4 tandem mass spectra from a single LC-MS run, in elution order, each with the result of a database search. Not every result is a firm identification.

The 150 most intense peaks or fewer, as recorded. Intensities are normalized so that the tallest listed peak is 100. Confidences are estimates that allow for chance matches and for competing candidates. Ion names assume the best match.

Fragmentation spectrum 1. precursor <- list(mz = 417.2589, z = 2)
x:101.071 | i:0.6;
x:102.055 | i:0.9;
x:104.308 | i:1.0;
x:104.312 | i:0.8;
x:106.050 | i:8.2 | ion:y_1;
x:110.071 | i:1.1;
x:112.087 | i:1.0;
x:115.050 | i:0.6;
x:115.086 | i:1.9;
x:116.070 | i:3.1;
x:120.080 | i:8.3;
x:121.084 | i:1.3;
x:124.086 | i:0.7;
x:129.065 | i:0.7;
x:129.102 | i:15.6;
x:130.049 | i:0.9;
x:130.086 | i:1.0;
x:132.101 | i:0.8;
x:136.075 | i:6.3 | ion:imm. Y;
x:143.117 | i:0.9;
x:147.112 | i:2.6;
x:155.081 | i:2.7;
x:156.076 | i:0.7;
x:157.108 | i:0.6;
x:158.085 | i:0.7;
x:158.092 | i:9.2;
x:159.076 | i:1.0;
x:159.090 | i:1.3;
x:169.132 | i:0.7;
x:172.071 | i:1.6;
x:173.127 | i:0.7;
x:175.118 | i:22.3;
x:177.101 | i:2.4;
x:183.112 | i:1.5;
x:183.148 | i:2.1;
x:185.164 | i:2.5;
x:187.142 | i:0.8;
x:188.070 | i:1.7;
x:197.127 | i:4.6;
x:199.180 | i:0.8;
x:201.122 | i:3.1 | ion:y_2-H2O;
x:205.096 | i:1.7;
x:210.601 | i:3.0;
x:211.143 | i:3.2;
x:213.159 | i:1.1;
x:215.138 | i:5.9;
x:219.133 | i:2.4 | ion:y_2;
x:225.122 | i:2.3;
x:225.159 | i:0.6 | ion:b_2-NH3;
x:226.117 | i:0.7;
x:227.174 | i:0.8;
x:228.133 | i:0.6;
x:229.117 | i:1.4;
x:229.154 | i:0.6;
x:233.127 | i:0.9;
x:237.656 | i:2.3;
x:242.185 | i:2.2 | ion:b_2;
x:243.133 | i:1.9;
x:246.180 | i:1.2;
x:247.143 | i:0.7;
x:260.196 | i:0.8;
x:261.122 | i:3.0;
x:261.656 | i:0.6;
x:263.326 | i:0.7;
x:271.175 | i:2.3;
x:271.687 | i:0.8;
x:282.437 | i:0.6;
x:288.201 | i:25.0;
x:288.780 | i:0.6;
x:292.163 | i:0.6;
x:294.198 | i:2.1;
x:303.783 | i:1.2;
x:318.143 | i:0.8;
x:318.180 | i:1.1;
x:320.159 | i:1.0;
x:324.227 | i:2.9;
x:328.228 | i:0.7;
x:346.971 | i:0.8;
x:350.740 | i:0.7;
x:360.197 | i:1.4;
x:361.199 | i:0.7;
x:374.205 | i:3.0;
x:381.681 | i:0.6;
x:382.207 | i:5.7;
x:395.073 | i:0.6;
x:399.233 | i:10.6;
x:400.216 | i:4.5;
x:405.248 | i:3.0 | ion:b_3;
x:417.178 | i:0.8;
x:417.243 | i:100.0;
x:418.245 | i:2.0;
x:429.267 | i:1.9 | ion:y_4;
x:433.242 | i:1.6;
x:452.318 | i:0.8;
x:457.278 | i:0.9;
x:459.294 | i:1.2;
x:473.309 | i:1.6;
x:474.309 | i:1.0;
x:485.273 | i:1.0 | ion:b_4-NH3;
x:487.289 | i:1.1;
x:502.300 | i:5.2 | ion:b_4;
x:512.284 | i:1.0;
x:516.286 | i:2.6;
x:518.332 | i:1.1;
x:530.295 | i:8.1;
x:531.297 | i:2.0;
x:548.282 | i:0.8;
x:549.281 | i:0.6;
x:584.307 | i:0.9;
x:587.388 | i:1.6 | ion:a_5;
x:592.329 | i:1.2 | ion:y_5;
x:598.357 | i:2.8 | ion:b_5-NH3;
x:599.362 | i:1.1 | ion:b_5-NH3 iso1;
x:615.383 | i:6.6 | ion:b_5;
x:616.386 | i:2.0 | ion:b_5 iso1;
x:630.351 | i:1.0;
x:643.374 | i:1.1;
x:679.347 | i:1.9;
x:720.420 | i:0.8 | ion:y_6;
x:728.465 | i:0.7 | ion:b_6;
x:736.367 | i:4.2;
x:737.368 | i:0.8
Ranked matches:
  LKYPLLS (prob. 0.98)
Calculated mass: 832.5058 Da
Cleavages seen: 6 of 6

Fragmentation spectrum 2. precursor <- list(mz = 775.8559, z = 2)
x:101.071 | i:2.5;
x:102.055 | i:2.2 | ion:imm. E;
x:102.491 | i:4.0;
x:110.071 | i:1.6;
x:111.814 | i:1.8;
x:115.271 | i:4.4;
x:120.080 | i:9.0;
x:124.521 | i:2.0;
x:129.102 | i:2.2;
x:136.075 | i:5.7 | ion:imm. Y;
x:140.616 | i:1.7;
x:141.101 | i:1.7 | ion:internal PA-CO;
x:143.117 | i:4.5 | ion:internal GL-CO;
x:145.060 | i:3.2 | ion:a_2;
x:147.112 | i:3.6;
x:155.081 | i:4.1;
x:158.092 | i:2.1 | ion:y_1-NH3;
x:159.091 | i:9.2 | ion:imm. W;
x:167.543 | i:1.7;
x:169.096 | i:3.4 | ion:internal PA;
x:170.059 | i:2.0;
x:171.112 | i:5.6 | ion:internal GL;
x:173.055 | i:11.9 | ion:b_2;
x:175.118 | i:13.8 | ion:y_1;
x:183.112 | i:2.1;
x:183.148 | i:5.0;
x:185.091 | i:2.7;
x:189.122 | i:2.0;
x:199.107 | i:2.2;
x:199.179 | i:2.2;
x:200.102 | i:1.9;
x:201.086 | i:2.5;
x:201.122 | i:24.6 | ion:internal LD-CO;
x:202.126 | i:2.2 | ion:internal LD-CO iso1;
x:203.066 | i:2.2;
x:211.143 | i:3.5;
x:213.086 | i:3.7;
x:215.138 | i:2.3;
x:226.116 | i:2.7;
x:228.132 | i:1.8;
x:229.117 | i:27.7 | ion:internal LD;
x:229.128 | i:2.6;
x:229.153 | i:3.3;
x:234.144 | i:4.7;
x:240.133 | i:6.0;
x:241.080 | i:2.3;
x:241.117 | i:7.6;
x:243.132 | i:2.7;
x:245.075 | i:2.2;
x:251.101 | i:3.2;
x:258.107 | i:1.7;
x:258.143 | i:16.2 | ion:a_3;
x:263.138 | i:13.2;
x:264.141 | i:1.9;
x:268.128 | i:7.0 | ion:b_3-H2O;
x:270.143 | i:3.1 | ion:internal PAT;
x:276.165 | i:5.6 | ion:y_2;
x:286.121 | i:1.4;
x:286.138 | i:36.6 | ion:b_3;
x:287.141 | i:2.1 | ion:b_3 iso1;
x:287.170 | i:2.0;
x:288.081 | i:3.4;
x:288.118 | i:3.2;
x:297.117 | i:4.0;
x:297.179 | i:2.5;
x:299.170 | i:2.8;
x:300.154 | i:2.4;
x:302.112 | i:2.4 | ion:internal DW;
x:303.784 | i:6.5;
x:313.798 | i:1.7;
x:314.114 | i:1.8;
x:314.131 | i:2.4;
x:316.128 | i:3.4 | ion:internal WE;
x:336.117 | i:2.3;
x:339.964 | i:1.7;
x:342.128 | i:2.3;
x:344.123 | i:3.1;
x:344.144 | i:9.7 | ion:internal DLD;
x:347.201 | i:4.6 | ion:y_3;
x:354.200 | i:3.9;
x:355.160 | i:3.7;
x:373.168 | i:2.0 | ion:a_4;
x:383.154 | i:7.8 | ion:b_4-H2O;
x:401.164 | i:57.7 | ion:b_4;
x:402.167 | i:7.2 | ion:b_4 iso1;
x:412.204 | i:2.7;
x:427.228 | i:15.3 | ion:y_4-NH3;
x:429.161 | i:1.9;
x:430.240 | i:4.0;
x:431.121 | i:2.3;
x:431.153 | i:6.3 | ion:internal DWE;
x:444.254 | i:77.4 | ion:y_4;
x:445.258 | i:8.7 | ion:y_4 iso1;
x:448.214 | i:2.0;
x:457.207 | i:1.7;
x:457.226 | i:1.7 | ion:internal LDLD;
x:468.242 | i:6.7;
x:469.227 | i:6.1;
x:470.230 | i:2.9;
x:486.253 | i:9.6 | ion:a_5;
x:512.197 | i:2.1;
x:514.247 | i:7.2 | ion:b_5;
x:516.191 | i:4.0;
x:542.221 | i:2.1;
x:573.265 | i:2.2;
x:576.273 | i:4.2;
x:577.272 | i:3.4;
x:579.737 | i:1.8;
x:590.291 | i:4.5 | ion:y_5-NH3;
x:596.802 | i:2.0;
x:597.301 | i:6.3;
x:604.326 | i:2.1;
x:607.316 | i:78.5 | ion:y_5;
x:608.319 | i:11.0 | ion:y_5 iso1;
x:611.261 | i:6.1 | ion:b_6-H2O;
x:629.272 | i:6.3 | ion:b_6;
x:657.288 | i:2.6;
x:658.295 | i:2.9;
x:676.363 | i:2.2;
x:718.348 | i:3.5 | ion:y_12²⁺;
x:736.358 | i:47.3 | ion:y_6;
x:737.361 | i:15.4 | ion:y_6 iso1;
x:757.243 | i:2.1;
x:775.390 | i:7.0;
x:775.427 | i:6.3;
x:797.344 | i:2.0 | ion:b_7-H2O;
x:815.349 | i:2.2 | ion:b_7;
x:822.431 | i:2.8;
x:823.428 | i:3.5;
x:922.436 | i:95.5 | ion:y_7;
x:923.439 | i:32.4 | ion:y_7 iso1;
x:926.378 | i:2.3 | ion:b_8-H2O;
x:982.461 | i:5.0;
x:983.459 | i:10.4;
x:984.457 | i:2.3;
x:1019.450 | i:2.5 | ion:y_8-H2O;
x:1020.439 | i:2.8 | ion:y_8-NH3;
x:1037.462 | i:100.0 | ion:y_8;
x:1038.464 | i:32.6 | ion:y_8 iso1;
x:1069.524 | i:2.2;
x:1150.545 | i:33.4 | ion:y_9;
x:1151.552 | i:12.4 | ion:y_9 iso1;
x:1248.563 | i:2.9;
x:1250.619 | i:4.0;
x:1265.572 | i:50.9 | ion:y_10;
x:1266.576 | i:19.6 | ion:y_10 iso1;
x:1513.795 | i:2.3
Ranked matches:
  DGLDLDWEYPATR (prob. 0.99)
Calculated mass: 1549.7049 Da
Cleavages seen: 12 of 12

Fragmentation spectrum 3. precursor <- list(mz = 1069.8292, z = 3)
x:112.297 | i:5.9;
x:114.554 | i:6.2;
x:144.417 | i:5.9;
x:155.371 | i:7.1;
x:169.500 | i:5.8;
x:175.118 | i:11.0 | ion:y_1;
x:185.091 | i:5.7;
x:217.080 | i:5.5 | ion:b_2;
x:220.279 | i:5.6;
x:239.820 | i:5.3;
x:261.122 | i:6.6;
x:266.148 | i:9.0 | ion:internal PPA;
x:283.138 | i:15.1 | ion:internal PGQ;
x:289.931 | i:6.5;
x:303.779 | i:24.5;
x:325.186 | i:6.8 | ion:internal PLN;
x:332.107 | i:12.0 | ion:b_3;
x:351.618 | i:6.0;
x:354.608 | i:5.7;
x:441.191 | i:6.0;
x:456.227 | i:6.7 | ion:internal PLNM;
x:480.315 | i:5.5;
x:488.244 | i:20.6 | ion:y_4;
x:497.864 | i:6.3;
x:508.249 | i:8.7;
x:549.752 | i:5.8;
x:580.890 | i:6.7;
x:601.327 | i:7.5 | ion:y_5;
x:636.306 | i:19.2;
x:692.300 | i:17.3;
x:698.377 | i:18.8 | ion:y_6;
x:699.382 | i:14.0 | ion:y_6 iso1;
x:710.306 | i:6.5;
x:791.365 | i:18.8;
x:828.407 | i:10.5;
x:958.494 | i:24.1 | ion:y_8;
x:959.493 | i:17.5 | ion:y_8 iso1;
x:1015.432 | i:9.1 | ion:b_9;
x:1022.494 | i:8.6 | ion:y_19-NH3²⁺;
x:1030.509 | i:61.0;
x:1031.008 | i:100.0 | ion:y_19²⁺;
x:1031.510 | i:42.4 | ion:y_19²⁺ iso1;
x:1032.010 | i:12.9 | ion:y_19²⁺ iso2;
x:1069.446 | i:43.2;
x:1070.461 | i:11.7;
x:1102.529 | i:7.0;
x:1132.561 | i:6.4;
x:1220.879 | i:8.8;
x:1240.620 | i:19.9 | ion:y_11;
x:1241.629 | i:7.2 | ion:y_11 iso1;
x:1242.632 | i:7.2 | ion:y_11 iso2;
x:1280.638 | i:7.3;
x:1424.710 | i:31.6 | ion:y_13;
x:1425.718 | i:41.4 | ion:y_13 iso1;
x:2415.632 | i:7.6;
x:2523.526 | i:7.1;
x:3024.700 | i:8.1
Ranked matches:
  TDDIDPLNMMPPAN(+0.98)QQPSPGQPYPLPTDR picked at isotope +1 (prob. 0.35)
  TDDIDPLNMMPPANQQPSPGQPYPLPTDR picked at isotope +2 (prob. 0.25)
  TDDIDPLNMMPPANQQ(+0.98)PSPGQPYPLPTDR picked at isotope +1 (prob. 0.10)
  TDDIDPLNMMPPANQ(+0.98)QPSPGQPYPLPTDR picked at isotope +1 (prob. 0.10)

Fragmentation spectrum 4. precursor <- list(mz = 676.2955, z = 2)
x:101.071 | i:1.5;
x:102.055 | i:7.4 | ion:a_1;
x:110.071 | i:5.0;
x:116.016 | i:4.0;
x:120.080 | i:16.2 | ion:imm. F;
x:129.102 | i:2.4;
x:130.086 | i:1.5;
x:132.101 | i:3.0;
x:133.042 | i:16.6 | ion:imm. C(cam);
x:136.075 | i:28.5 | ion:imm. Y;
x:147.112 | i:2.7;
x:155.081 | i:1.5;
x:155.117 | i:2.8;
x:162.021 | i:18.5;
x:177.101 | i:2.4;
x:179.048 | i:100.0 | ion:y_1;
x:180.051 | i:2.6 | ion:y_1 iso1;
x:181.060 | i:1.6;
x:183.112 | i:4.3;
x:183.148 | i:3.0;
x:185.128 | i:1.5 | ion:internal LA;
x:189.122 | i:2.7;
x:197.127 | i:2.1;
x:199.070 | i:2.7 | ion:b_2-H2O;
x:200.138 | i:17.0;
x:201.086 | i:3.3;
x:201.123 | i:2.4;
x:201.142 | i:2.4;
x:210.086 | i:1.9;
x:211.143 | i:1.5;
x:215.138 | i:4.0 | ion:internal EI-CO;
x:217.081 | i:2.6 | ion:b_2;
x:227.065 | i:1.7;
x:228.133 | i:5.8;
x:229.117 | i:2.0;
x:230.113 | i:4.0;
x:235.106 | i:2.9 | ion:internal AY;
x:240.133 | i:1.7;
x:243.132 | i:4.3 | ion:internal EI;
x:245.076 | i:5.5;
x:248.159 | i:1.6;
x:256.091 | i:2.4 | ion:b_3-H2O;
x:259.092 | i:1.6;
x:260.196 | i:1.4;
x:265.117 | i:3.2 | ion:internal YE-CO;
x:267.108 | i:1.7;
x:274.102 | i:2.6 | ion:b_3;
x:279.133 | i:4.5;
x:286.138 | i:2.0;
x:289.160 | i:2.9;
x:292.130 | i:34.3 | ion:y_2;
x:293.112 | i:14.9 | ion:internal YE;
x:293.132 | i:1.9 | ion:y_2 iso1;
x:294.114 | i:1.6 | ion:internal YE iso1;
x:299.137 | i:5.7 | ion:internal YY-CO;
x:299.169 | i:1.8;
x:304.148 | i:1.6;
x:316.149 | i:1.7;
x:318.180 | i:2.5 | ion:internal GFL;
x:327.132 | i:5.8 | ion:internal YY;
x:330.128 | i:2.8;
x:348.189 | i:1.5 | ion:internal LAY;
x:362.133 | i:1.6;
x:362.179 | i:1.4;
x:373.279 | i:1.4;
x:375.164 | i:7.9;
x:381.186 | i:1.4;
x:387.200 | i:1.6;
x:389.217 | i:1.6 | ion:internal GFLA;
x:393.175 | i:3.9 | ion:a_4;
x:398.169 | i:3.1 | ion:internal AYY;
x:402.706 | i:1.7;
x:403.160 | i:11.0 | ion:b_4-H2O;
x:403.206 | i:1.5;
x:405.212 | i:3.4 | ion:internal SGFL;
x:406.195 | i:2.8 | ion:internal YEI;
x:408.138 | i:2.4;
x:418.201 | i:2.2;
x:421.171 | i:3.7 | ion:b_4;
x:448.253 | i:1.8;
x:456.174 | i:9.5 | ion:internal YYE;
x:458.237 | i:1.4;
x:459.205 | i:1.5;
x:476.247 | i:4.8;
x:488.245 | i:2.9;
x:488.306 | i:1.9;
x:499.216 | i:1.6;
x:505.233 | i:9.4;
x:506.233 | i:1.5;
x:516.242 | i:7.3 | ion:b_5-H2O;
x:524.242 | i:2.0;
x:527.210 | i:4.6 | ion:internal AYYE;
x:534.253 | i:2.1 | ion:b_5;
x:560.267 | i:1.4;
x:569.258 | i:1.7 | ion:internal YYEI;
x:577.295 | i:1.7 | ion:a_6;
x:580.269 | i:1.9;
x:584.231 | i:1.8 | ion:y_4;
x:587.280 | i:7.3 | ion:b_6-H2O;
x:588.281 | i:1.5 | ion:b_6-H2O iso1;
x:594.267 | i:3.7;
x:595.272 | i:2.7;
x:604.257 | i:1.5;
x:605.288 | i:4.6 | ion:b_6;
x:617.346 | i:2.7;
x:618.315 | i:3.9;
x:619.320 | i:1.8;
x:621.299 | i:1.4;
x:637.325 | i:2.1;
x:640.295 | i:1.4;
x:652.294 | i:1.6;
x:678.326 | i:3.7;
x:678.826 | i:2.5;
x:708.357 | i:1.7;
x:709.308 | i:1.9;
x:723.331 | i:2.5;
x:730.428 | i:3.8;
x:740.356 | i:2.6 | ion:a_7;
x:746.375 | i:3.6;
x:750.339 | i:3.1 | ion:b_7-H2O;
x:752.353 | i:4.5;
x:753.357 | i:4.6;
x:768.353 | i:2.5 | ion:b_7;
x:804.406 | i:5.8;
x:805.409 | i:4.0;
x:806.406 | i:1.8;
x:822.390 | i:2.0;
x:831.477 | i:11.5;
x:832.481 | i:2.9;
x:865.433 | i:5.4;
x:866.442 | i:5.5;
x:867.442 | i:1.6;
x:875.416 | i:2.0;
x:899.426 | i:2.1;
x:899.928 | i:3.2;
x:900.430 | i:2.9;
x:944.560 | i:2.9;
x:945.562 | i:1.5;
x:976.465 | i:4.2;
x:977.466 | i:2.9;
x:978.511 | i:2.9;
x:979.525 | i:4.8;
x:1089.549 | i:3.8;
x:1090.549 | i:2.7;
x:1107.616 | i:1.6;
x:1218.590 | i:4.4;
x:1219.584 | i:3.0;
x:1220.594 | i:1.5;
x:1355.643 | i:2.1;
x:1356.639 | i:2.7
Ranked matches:
  ESGFLAYYEIC(+57.02) (prob. 0.99)
Calculated mass: 1350.5802 Da
Cleavages seen: 8 of 10

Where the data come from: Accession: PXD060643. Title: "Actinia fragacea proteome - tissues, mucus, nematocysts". The sample analysed here came from Actinia fragacea. Sample conditions: extract: SDT buffer protein extract, trypsin digest. Digest: trypsin. Acquisition details: instrument Q Exactive HF, fragmentation HCD.